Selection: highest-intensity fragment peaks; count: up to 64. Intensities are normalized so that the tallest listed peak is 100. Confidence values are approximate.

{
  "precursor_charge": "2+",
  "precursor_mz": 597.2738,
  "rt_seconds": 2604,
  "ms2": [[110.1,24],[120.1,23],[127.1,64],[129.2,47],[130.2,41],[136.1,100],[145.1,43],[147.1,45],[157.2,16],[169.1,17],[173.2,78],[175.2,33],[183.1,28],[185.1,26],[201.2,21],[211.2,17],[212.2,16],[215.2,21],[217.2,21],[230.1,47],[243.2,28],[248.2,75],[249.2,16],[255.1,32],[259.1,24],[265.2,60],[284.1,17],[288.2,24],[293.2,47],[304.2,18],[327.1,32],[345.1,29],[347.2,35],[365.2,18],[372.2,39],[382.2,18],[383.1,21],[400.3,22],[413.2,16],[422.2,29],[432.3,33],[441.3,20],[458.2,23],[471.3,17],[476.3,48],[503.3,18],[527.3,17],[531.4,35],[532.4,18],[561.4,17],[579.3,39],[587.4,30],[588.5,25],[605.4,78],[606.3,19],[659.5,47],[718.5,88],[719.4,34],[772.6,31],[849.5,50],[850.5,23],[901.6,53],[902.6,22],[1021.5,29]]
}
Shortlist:
1. GDGDMLEEVTK 99%
Chemical formula: C48H80N12O21S
Monoisotopic mass: 1192.5282 Da
Share of listed intensity explained: 38%
Backbone bonds with an ion: 9 of 10
Protein match: Pentacotripeptide-repeat region of PRORP domain-containing protein (Tb09.211.3720, Q38DD7)
Assignments: 129.2 -> y1-H2O | 145.1 -> a2 | 147.1 -> y1 | 173.2 -> b2 | 230.1 -> b3 | 248.2 -> y2 | 327.1 -> b4-H2O | 345.1 -> b4 | 347.2 -> y3 | 458.2 -> b5-H2O | 476.3 -> y4 | 605.4 -> y5 | 606.3 -> y5 M+1 | 718.5 -> y6 | 719.4 -> y6 M+1 | 849.5 -> y7 | 850.5 -> y7 M+1 | 1021.5 -> y9

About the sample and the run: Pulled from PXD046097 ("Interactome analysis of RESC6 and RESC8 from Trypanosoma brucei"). This sample is of Trypanosoma brucei origin. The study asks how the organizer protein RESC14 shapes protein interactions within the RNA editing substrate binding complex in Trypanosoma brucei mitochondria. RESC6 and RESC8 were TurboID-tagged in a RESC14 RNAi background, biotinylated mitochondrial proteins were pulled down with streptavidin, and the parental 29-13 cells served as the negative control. Sample conditions: strain: procyclic form 29-13; material: mitochondrial extract; extract: streptavidin pulldown of biotinylated proteins; genotype: RESC8-TurboID, RESC14 RNAi. The proteins underwent trypsin digestion. MS instrument: Orbitrap Fusion Lumos | fragmentation: HCD. Fragment m/z values are accurate only to about 0.5.